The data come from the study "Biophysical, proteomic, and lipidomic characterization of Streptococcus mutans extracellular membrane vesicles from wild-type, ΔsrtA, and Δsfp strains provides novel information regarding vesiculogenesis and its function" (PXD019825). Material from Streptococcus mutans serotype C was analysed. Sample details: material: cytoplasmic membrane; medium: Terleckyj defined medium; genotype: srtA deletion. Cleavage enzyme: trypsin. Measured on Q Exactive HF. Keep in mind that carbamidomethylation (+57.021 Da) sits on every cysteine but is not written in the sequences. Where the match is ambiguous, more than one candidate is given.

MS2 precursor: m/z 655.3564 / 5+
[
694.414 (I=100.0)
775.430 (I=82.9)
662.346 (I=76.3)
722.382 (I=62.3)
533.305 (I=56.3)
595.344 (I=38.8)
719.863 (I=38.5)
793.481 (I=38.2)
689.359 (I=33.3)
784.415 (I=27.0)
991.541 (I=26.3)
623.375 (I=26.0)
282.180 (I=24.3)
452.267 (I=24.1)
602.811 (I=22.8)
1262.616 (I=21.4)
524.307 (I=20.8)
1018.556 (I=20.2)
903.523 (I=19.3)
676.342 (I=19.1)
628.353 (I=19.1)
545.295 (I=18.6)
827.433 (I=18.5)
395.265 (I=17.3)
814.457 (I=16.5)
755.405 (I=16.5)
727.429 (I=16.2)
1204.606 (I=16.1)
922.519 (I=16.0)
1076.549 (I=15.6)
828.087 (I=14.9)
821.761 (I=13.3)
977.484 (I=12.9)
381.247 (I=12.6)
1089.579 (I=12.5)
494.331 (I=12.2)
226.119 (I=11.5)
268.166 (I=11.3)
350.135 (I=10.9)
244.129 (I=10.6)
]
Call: VPAILEAVESVVGRPAFVSFDADKLEGSLTR
Certainty: 98%
Could also be: none close
PTMs: none | Chemical formula: C147H238N38O46 | Calculated mass: 3271.7452 Da | Precursor error: +0.1 ppm | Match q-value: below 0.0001 | Source protein: Small ribosomal subunit protein uS4 (rpsD, P59133) | Observed mass: 3271.746 Da | Residues the ladder does not order: V1-A3, G13-V18, G27-R31
Assigned peaks:
m/z 533.305: y5
m/z 662.346: y6
m/z 775.430: y7
m/z 903.523: y8
m/z 452.267: y8^2
m/z 1018.556: y9
m/z 1089.579: y10
m/z 545.295: y10^2
m/z 1204.606: y11
m/z 602.811: y11^2
m/z 676.342: y12^2
m/z 719.863: y13^2
m/z 689.359: y19^3
m/z 722.382: y20^3
m/z 755.405: y21^3
m/z 784.415: y22^3
m/z 827.433: y23^3
m/z 268.166: b3
m/z 381.247: b4
m/z 494.331: b5
m/z 623.375: b6
m/z 694.414: b7
m/z 793.481: b8
m/z 922.519: b9
m/z 991.541: b10-18
m/z 244.129: int. DK
m/z 282.180: int. PAI
m/z 350.135: int. SFD
m/z 395.265: int. PAIL
m/z 524.307: int. PAILE
m/z 595.344: int. PAILEA